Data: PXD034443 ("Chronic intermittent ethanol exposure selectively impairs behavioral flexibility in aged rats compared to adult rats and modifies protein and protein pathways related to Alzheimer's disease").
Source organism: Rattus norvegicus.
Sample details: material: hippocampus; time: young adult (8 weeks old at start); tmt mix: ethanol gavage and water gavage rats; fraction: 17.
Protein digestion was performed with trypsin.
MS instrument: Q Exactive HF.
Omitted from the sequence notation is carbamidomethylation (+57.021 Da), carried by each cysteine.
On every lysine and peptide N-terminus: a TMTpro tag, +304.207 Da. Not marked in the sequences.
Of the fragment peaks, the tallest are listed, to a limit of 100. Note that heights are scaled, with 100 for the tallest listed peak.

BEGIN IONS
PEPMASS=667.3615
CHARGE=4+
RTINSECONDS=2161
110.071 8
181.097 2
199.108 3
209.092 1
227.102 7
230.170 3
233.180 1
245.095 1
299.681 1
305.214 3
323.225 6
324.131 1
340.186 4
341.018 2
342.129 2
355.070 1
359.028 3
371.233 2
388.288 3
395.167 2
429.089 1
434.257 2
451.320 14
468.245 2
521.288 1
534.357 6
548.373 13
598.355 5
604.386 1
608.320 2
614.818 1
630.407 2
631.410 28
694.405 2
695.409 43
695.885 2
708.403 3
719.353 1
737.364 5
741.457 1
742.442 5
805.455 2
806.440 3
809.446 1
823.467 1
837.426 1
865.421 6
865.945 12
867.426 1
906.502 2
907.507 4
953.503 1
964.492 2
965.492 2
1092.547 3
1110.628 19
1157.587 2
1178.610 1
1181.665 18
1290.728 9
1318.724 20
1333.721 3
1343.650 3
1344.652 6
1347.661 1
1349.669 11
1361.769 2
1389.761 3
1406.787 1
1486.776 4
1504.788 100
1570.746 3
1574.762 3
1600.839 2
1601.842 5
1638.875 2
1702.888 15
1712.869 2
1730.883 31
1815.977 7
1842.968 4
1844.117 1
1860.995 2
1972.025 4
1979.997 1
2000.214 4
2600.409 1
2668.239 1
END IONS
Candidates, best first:
#1 EKEDAHADPEIQPM(+15.99)K (0.99)
Mods: oxidation on M14
Error: -1.3 ppm
Backbone bonds with an ion: 12 of 14
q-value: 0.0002
Neutral mass: 2665.417 Da
Residues the ladder does not order: K2-D4
Peak assignments:
y1 +K	451.320
y2 +M(+15.99)	598.355
y2²⁺	299.681
y3 +P	695.409
y4 +Q	823.467
b1 +E	434.257
b4 +KED	1110.628
b5 +A	1181.665
b6 +H	1318.724
b7 +A	1389.761
b8 +D	1504.788
b9 +P	1601.842
b10 +E	1730.883
b10²⁺	865.945
b12 +IQ	1972.025
y2-CH4SO	534.357
y3-CH4SO	631.410
y4-H2O	805.455
y4-NH3	806.440
b8-H2O	1486.776
b10-H2O	1712.869
a6	1290.728
a7	1361.769
a10	1702.888
precursor²⁺	1333.721
internal-PE-CO	199.108
internal-PE-H2O	209.092
internal-PE	227.102
internal-PM(+15.99)	245.095
internal-DAH	324.131
internal-PEI	340.186
internal-DPE	342.129
internal-DAHA	395.167
internal-PEIQ	468.245
imm H	110.071
cleaved tag	305.214
Likely also present: ESSEQVQPTCPK, charge 3, m/z 666.69; its peaks: b2 521.288, y2 548.373, b3 608.320, y3 708.403, b4 737.364, y4 809.446, b5 865.421, y5 906.502, b6 964.492, b7 1092.547